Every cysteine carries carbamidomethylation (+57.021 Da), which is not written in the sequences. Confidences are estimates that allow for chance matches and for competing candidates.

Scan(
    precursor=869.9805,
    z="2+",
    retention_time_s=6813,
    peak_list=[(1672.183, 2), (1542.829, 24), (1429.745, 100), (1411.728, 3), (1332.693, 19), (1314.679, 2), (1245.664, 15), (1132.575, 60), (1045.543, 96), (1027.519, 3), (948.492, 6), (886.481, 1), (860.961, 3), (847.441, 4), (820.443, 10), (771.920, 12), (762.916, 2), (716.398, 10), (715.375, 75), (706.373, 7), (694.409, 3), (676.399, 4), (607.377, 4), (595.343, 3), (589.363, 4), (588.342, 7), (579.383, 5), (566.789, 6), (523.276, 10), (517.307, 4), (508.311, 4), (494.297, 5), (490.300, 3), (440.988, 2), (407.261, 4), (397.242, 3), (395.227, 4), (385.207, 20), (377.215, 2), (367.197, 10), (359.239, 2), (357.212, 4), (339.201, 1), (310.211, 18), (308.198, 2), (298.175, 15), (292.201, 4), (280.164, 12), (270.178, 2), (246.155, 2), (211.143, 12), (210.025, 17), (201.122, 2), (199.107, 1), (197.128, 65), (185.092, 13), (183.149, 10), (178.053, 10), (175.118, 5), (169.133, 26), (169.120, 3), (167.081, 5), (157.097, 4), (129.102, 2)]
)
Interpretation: VPLPSLSPTMQAGTIAR
Match probability: 99%
Modifications: none | Formula: C76H131N21O23S | Error: +1.0 ppm | Cleavages seen: 15 of 16 | Order not shown by the fragments: G13-T14
Matched peaks:
1429.745 y14
1045.543 y10
715.375 y14^2
197.128 b2
1132.575 y11
169.133 a2
1542.829 y15
385.207 PSLS internal
1332.693 y13
310.211 b3
1245.664 y12
298.175 LPS internal
185.092 PS internal
771.920 y15^2
280.164 LPS-18 internal
211.143 PL internal
716.398 y7
523.276 y10^2
183.149 PL-28 internal
820.443 y16^2
588.342 y6
706.373 y14-18^2
566.789 y11^2
948.492 y9
167.081 PS-18 internal
579.383 a6
175.118 y1
494.297 b5
517.307 y5
589.363 b6-18
395.227 PLPS internal
607.377 b6
676.399 b7-18
407.261 b4
508.311 PLPSL internal
157.097 PS-28 internal
292.201 b3-18
847.441 y8
694.409 b7
595.343 PLPSLS internal
1411.728 y14-18
860.961 precursor-18^2
1027.519 y10-18
762.916 y15-18^2
246.155 y2
1314.679 y13-18
201.122 SL internal
308.198 PLP internal
359.239 y3
199.107 PT internal

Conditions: Species in the dataset: Homo sapiens and Mus musculus. Enzymatic digestion was performed using trypsin. Data acquired on Q Exactive.